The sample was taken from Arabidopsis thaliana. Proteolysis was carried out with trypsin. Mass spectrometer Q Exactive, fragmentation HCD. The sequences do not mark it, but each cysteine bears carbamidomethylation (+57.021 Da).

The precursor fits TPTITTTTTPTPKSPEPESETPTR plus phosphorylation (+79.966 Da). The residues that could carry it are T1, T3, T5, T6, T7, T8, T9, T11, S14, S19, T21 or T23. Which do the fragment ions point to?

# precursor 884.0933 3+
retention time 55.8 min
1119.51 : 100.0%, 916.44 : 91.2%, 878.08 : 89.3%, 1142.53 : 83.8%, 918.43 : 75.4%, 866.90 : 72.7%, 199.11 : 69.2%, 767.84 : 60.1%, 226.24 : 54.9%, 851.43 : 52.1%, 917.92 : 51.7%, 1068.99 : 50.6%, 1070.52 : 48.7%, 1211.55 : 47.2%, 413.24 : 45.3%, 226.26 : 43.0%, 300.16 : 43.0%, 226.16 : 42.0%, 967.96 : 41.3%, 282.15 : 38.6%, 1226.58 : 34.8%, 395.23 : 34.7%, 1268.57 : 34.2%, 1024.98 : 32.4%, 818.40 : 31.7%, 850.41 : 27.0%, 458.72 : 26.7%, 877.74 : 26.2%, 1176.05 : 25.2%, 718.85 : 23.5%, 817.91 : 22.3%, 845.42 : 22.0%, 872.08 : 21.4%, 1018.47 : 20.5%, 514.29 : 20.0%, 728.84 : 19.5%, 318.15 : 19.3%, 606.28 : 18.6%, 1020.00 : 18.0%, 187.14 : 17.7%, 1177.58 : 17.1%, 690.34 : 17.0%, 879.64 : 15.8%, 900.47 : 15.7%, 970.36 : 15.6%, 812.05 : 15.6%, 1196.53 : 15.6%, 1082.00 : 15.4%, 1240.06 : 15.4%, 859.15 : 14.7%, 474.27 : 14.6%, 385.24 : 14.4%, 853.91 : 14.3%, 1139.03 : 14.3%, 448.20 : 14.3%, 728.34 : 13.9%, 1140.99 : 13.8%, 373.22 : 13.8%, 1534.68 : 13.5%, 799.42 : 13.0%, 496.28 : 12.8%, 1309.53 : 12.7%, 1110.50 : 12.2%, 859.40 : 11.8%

Position of the modification: S14. Written out: TPTITTTTTPTPKS[+79.9663]PEPESETPTR. The ions y13^2 at 767.84, y11 at 1309.53 and y13 at 1534.68 fit S14 and not T11. y13^2 at 767.84, y15^2 at 866.90 and y13 at 1534.68 will fit S14 but will not fit T9. Agreement with y8^2 at 458.72, y8 at 916.44 and y10 at 1142.53 is found for S14 but not for S19.

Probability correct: 99%
Ion assignments:
199.11 → b2
226.16 → int. PK
282.15 → b3-H2O
300.16 → b3
373.22 → y3
385.24 → a4
395.23 → b4-H2O
413.24 → b4
458.72 → y8^2
474.27 → y4
496.28 → b5-H2O
514.29 → b5
606.28 → y11-H3PO4^2
690.34 → y6
718.85 → y13-H3PO4^2
767.84 → y13^2
799.42 → b8-H2O
817.91 → y15-H3PO4^2
818.40 → y15-H3PO4^2 M+1
850.41 → y23^3
851.43 → p-H3PO4^3
859.40 → b16-NH3^2
866.90 → y15^2
878.08 → p-H2O^3
900.47 → b9-H2O
916.44 → y8
1018.47 → y18^2
1020.00 → y19-H3PO4^2
1068.99 → y19^2
1070.52 → y20-H3PO4^2
1110.50 → y20-H2O^2
1119.51 → y20^2
1142.53 → y10
1176.05 → y21^2
1211.55 → y11-H3PO4
1226.58 → y22^2
1309.53 → y11
1534.68 → y13